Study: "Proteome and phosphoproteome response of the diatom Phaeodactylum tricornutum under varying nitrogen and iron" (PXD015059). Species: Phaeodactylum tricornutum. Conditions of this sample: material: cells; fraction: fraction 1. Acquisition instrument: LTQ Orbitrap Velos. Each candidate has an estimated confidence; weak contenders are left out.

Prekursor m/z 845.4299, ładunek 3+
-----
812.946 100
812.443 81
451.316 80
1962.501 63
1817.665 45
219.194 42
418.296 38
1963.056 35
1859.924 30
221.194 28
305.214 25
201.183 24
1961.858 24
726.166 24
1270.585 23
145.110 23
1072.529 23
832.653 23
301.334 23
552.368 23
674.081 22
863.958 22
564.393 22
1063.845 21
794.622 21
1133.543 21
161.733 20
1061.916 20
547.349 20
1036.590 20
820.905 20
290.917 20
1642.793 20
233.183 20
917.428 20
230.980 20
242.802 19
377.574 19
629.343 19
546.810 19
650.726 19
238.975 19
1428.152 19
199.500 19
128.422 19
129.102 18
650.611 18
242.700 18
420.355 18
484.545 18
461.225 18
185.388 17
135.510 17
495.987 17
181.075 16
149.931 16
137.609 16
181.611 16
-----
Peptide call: no peptide assigned
Precursor neutral mass: 2533.268 Da